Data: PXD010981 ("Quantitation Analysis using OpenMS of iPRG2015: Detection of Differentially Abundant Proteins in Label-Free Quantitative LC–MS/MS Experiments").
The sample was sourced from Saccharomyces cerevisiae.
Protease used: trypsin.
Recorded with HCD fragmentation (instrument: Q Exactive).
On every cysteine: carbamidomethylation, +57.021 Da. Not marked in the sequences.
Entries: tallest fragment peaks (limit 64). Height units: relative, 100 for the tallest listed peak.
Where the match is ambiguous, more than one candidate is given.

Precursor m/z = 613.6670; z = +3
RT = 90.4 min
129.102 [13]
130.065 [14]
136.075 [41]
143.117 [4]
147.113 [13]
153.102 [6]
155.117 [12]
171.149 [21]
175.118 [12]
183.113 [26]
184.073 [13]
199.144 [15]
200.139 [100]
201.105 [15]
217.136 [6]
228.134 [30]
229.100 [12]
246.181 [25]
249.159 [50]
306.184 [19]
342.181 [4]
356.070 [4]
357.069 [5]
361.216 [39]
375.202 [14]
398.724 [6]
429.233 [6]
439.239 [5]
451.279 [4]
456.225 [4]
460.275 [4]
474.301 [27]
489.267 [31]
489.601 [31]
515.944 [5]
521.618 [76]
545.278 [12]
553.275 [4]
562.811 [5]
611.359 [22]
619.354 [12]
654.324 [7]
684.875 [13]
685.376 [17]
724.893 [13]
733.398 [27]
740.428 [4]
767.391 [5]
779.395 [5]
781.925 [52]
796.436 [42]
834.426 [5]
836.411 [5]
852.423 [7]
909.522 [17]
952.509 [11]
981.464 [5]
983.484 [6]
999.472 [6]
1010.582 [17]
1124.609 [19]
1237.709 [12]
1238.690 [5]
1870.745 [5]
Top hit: YIPPMLNTLGQHLSVR
Certainty: 99%
Also possible: none
Mods: none | Formula: C83H135N23O22S | Theoretical neutral mass: 1837.9873 Da | Precursor error: -4.4 ppm | Backbone bonds with an ion: 12 of 15 | Source protein: Nucleoporin NUP133 (NUP133, P36161) | Location: 545-560 | Observed mass: 1837.979 Da
Assignments:
136.075,Imm-Y
175.118,y1
200.139,int. LN-CO
201.105,int. PM-CO
228.134,int. LN
229.100,int. PM
249.159,a2
306.184,y5 2+
342.181,int. PML
361.216,y3
398.724,y7 2+
439.239,int. IPPM
456.225,int. PMLN
474.301,y4
489.267,y13 3+
489.601,y13 3+ M+1
521.618,y14 3+
553.275,int. PPMLN
562.811,y10 2+
611.359,y5
619.354,y11 2+
654.324,int. PPMLNT
684.875,y12 2+
685.376,y12 2+ M+1
724.893,y13-NH3 2+
733.398,y13 2+
781.925,y14 2+
796.436,y7
909.522,y8
1010.582,y9
1124.609,y10
1237.709,y11